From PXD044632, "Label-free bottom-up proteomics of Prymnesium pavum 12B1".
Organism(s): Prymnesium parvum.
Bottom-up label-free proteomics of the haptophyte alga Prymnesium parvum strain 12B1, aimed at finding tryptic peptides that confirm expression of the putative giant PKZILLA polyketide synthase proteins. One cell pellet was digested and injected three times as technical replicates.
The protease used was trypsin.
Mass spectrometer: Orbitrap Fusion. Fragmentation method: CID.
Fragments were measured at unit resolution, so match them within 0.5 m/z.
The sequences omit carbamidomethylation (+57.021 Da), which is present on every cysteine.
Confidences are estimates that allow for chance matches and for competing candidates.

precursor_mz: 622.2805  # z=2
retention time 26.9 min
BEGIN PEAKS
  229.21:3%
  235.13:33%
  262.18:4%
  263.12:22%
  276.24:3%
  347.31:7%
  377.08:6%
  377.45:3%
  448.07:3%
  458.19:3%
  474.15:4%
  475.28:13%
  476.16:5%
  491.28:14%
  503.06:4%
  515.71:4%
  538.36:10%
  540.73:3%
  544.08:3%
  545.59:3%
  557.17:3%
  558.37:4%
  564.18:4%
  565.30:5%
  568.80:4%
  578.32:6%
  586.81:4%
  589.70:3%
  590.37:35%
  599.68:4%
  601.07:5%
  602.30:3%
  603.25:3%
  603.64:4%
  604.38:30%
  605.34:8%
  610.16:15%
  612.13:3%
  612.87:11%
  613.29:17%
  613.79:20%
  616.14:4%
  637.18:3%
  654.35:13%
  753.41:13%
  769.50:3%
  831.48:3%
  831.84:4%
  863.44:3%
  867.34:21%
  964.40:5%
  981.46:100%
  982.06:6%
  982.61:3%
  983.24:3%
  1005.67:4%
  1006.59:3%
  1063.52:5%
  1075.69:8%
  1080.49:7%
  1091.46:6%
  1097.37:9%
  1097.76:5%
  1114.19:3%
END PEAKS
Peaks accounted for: a2 at 235.13; b2 at 263.12; y2 at 276.24; y3 at 347.31; y4-NH3 at 458.19; b4-NH3 at 474.15; y4 at 475.28; y4 13C at 476.16; b4 at 491.28; y9^2 at 540.73; y5 at 590.37; p-H2O^2 at 613.29; b5 at 654.35; y6 at 753.41; y7 at 867.34; y8-NH3 at 964.40; y8 at 981.46; y9-NH3 at 1063.52; b9 at 1097.37
Potential peptides:
* YVNNYDQAEK (99%)
Mass error: -4.2 ppm; Intensity explained: 57%; Protein: Uncharacterized protein (AB1Y20_018941, A0AB34JT83); Residues the ladder does not order: none